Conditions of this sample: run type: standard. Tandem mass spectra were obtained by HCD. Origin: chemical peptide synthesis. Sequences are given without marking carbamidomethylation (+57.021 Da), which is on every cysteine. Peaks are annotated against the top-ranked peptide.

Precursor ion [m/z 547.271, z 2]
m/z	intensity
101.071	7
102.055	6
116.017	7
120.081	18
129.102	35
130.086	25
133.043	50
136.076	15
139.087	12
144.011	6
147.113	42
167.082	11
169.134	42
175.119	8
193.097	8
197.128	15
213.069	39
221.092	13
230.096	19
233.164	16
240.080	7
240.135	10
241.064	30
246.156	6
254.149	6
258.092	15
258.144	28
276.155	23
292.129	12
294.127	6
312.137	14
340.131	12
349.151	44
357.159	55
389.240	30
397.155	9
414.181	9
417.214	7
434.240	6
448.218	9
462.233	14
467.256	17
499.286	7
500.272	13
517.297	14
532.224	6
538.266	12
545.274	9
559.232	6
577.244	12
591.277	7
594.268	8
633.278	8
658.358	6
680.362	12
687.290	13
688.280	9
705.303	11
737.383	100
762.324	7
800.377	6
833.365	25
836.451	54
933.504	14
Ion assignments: 101.071 is immonium Q, 102.055 is immonium E, 129.102 is y1-H2O, 130.086 is y1-NH3, 133.043 is a1, 136.076 is immonium Y, 147.113 is y1, 169.134 is internal PV-CO, 193.097 is internal GY-CO, 197.128 is internal PV, 221.092 is internal GY, 230.096 is a2, 240.080 is b2-H2O, 254.149 is internal PVG, 258.092 is b2, 258.144 is y2-H2O, 276.155 is y2, 292.129 is internal YQ, 349.151 is internal GYQ, 357.159 is b3, 389.240 is y3, 414.181 is b4, 417.214 is internal PVGY, 448.218 is internal VGYQ, 462.233 is internal GYQL, 467.256 is y8++, 499.286 is y4-H2O, 500.272 is y4-NH3, 517.297 is y4, 538.266 is precursor-H2O++, 545.274 is internal PVGYQ, 559.232 is b5-H2O, 577.244 is b5, 658.358 is internal PVGYQL, 680.362 is y5, 687.290 is b6-H2O, 688.280 is b6-NH3, 705.303 is b6, 737.383 is y6, 800.377 is b7-H2O, 836.451 is y7, 933.504 is y8
Proposed peptides: {"CPVGYQLEK": 0.99}
Modified residues: only the fixed ones
Formula: C48H76N12O15S
Calculated mass: 1092.5274 Da
Explained intensity: 76%
Bonds covered: 8 of 8
Neutral mass: 1092.527 Da